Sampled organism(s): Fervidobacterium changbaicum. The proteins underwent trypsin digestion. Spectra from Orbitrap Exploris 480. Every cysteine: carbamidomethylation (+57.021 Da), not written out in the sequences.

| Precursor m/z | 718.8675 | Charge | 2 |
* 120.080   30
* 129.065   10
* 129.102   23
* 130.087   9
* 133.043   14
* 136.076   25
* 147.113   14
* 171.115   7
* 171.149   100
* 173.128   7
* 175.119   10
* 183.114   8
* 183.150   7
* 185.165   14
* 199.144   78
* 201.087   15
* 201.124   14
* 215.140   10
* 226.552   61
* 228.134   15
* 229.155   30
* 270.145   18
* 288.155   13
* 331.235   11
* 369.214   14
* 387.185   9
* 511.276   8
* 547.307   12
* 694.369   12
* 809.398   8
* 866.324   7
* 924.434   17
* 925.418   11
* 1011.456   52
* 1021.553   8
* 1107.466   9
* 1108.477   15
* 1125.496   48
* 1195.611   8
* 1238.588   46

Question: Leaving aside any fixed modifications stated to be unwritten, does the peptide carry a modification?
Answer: Nope.

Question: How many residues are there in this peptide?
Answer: The peptide has 13 residues.

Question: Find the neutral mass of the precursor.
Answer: Multiplying (m/z − 1.00728) by 2 gives a neutral mass of 1435.720 Da.

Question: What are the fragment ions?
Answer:
120.080 → immonium F
129.102 → y1-H2O
130.087 → y1-NH3
147.113 → y1
171.149 → a2
199.144 → b2
201.087 → internal EA
228.134 → internal LN
331.235 → y3
547.307 → y5
694.369 → y6
809.398 → y7
924.434 → y8
1011.456 → y9
1108.477 → y10-NH3
1125.496 → y10
1238.588 → y11

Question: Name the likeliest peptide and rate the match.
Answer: VVLNSDDFSEALK
How sure: 0.99

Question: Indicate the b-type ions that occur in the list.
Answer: b2.